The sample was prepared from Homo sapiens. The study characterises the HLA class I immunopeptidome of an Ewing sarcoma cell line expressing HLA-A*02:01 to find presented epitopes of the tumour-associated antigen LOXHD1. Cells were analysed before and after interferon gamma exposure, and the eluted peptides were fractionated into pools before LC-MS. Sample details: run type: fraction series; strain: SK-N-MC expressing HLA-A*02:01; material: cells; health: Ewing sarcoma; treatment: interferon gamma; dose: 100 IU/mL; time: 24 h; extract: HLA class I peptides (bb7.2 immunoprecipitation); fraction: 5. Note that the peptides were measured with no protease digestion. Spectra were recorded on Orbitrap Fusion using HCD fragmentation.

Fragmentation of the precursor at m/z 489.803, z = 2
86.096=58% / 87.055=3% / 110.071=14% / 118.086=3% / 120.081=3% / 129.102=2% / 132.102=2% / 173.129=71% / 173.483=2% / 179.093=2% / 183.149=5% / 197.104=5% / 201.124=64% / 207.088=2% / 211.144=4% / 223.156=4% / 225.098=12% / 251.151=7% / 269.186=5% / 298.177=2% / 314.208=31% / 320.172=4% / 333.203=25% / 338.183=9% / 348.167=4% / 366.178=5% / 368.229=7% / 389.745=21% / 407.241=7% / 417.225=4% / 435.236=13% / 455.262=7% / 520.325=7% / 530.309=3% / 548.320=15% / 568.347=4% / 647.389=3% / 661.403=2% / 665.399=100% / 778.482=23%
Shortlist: {"SLLPLSHLV": 0.99}
Mods: none
Elemental formula: C46H79N11O12
Theoretical neutral mass: 977.5910 Da
Share of listed intensity explained: 91%
Cleavages seen: 6 of 8
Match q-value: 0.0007
Protein: E3 ubiquitin-protein ligase RNF213 (RNF213, Q63HN8)
Observed mass: 977.591 Da
Order taken from the database: S1-L2, H7-L8
Fragment assignments:
86.096=58% = imm(L/I) / 87.055=3% = n/a / 110.071=14% = imm(H) / 118.086=3% = y1 / 120.081=3% = n/a / 129.102=2% = n/a / 132.102=2% = n/a / 173.129=71% = a2 / 173.483=2% = n/a / 179.093=2% = n/a / 183.149=5% = internal LP-CO / 197.104=5% = internal SH-CO / 201.124=64% = b2 / 207.088=2% = internal SH-H2O / 211.144=4% = internal LP / 223.156=4% = internal HL-CO / 225.098=12% = internal SH / 251.151=7% = internal HL / 269.186=5% = n/a / 298.177=2% = internal PLS / 314.208=31% = b3 / 320.172=4% = internal LSH-H2O / 333.203=25% = y6^2 / 338.183=9% = internal LSH / 348.167=4% = n/a / 366.178=5% = n/a / 368.229=7% = y3 / 389.745=21% = y7^2 / 407.241=7% = n/a / 417.225=4% = n/a / 435.236=13% = internal PLSH / 455.262=7% = y4 / 520.325=7% = n/a / 530.309=3% = n/a / 548.320=15% = internal PLSHL / 568.347=4% = y5 / 647.389=3% = y6-H2O / 661.403=2% = n/a / 665.399=100% = y6 / 778.482=23% = y7